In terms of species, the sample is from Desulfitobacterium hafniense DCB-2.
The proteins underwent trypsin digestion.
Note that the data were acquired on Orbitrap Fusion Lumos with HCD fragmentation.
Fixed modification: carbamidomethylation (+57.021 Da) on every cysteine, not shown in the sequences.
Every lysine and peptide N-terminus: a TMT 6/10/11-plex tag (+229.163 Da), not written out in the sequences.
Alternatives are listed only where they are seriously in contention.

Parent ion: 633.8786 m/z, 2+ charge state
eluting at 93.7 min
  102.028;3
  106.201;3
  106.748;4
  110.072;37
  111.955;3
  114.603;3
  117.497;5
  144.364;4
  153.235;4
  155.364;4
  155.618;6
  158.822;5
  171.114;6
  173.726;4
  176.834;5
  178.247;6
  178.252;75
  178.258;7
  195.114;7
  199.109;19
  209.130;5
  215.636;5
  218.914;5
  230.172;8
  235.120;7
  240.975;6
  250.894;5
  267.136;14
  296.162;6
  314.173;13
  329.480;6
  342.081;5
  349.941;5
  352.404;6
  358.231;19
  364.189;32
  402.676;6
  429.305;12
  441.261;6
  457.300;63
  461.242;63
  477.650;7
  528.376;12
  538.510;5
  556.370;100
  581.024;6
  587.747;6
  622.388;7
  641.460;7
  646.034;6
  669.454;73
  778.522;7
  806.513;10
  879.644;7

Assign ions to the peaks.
[(267.136, "y2"), (364.189, "y3"), (461.242, "y4"), (358.231, "b2"), (457.300, "b3"), (556.370, "b4"), (669.454, "b5"), (806.513, "b6"), (429.305, "a3"), (528.376, "a4"), (641.460, "a5"), (778.522, "a6"), (171.114, "internal-AV"), (195.114, "internal-PP"), (199.109, "internal-PT"), (235.120, "internal-HP"), (296.162, "internal-PPT"), (110.072, "Imm-H"), (230.172, "tag ion")]

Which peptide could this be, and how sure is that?
GAVVIHPPTF
Chance of being right: 99%

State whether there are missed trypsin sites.
Count: 0.

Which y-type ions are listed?
y2, y3 and y4.

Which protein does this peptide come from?
Histidinol-phosphate aminotransferase (hisC, B8FP20), residues 104 to 113.

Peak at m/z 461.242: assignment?
The signal at m/z 461.242 is annotated y4: the last 4 residues (PPTF), charge 1+.